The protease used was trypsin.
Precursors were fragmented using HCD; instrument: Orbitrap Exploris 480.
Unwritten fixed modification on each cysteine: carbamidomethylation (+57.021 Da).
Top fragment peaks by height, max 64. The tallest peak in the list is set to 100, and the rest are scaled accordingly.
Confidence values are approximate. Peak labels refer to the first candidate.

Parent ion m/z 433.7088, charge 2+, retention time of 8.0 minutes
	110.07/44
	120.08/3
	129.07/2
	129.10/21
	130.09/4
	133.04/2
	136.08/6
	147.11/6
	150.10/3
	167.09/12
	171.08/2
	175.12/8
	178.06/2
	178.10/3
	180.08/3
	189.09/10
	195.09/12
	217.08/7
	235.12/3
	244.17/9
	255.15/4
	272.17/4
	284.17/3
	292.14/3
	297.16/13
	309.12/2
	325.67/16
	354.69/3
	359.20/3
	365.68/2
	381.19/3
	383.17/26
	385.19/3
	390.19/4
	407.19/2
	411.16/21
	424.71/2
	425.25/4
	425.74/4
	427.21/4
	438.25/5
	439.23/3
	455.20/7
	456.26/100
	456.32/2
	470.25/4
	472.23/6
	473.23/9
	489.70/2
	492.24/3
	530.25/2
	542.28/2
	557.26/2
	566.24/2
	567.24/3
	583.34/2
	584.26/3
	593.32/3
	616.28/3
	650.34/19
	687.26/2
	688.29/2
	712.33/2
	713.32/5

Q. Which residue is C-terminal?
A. It is arginine (R).

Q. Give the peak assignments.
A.
175.12 y1
272.17 y2
359.20 y3
456.26 y4
593.32 y5
297.16 y5^2
650.34 y6
325.67 y6^2
390.19 y7^2
217.08 b2
411.16 b4
255.15 y2-17
438.25 y4-18
439.23 y4-17
381.19 y7-18^2
189.09 a2
383.17 a4
167.09 int. GH-28
195.09 int. GH
235.12 int. HP
292.14 int. GHP
110.07 Imm-H

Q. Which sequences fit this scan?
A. SEGHPSPR 99%

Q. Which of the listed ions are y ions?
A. y1, y2, y3, y4, y5, y6 and y7.

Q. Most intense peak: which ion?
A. Assignment for m/z 456.26: y4, i.e. the last 4 residues (PSPR), charge 1+.

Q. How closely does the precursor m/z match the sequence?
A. Using the theoretical m/z of 433.7094, one obtains an error of -1.4 ppm.

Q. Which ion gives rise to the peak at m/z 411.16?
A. m/z 411.16 = b4; the first 4 residues (SEGH), charge 1+.